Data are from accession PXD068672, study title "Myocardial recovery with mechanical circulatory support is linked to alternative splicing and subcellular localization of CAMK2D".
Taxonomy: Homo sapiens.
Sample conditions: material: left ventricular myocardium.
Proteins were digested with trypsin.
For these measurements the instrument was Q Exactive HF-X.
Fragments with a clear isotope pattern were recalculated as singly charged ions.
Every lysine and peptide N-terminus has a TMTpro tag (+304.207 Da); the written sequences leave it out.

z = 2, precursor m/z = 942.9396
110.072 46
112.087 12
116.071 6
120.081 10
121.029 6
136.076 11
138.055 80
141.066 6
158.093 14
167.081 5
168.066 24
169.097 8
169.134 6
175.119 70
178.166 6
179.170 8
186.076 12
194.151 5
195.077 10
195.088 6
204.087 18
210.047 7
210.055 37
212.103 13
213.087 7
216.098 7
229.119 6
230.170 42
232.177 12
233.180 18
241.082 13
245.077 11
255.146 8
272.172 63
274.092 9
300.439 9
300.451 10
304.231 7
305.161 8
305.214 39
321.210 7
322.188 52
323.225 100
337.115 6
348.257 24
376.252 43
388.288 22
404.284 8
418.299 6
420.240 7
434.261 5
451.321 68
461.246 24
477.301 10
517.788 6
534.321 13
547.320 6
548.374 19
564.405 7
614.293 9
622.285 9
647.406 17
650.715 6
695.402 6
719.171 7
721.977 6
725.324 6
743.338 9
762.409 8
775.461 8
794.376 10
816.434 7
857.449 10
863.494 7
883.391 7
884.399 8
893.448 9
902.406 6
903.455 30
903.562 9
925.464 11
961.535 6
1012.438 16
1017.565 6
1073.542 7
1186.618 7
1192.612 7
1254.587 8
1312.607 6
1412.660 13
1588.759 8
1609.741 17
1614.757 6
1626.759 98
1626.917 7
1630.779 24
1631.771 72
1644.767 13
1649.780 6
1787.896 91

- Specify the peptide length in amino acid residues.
  Residues: 13.

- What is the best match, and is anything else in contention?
  ATGLQEGT[Phospho]EYEFR (firm, 99%)

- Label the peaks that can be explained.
  175.119 is y1, 322.188 is y2, 614.293 is y4, 743.338 is y5, 376.252 is b1, 477.301 is b2, 534.321 is b3, 647.406 is b4, 775.461 is b5, 961.535 is b7, 158.093 is y1-NH3, 305.161 is y2-NH3, 725.324 is y5-H2O, 883.391 is y7-H3PO4, 1012.438 is y8-H3PO4, 348.257 is a1, 112.087 is imm R-NH3, 120.081 is imm F, 136.076 is imm Y, 305.214 is intact tag, 884.399 is y7-H3PO4 13C

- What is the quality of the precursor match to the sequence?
  The m/z should be 942.9386 in theory, so the error is +1.0 ppm.

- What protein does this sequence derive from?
  Titin (TTN, Q8WZ42), residues 20476 to 20488.

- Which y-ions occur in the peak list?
  y1, y2, y4 and y5.

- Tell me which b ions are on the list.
  b1, b2, b3, b4, b5 and b7.